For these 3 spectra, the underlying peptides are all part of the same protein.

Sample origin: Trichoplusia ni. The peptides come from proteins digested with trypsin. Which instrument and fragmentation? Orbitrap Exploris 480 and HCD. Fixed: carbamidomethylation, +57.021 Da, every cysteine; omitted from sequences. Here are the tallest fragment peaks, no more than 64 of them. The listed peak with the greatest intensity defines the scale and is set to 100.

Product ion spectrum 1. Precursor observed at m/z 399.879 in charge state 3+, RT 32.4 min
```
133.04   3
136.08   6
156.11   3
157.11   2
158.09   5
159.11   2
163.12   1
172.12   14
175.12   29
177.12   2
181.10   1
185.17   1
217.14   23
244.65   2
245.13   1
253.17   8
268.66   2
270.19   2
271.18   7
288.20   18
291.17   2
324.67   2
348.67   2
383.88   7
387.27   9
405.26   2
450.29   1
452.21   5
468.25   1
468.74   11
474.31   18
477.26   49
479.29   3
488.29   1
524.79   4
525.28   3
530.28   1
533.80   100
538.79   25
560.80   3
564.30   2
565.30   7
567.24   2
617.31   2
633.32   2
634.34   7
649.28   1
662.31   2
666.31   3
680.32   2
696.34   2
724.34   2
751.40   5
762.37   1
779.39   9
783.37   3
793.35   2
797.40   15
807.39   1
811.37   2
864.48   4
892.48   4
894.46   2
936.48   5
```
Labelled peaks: y8^2+ = 533.80, y7^2+ = 477.26, y1 = 175.12, a2 = 217.14, y4 = 474.31, y2 = 288.20, y6 = 797.40, y7-NH3^2+ = 468.74, y3 = 387.27, y6-H2O = 779.39, y5 = 634.34, y2-NH3 = 271.18, Y immonium = 136.08, y7-NH3 = 936.48, y1-NH3 = 158.09, y8-H2O^2+ = 524.79, y8-NH3^2+ = 525.28, a6 = 783.37, C(cam) immonium = 133.04, y2-H2O = 270.19, b5 = 724.34, y1-H2O = 157.11, b6 = 811.37, b4 = 564.30, a5 = 696.34, int RYCS = 567.24, y5-NH3 = 617.31, b6-H2O = 793.35, y7-H2O^2+ = 468.25, b2 = 245.13
Best match: MIRYCSVIR (very high)

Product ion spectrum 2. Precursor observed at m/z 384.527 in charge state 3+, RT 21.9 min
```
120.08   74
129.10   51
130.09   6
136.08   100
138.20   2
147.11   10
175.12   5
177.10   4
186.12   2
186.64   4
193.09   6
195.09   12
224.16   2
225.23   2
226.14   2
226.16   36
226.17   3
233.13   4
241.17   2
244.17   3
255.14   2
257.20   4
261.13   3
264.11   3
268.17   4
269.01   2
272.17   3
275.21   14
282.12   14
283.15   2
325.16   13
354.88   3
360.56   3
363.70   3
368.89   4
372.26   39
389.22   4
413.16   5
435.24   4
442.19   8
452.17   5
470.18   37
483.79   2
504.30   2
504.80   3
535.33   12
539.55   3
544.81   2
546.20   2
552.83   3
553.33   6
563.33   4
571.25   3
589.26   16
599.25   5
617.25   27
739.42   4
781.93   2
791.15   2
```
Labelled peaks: Y immonium = 136.08, F immonium = 120.08, y1-H2O = 129.10, y3 = 372.26, b5 = 470.18, int PK = 226.16, b6 = 617.25, a6 = 589.26, b3 = 282.12, y2 = 275.21, y4 = 535.33, b2 = 195.09, y1 = 147.11, a5 = 442.19, y1-NH3 = 130.09, b5-H2O = 452.17, b6-H2O = 599.25, b4 = 413.16, y4^2+ = 268.17, y3^2+ = 186.64, int YP-CO = 233.13, y6 = 739.42, y2-H2O = 257.20, int YPK = 389.22, b3-H2O = 264.11, int YP = 261.13
Best match: HGSMGFYPKK (very high)

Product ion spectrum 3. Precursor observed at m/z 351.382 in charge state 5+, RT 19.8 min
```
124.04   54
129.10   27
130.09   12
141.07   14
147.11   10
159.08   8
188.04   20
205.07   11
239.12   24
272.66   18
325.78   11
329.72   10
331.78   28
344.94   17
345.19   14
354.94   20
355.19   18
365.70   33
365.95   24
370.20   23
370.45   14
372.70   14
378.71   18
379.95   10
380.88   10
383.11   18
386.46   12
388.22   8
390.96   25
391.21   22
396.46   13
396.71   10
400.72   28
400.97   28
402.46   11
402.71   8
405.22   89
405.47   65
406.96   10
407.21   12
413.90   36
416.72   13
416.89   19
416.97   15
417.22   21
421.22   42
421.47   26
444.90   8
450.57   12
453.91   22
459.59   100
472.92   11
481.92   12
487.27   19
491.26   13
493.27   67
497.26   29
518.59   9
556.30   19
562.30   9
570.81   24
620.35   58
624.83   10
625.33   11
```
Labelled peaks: y12^3+ = 459.59, y13^3+ = 493.27, y11^2+ = 620.35, y11^3+ = 413.90, y1-H2O = 129.10, y10^2+ = 570.81, y7^2+ = 378.71, y5^2+ = 272.66, y1-NH3 = 130.09, y1 = 147.11, y10^3+ = 380.88, y10-NH3^2+ = 562.30, y4 = 388.22
Best match: AGM(ox)THVVREPDRPGSK (very high)

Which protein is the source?
60S ribosomal protein L3 (LOC113506956, A0A7E5WYP5).

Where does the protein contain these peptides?
HGSMGFYPKK (11-20), AGMTHVVREPDRPGSK (51-66), MIRYCSVIR (153-161).

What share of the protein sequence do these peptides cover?
35 of 414 residues; coverage 8%.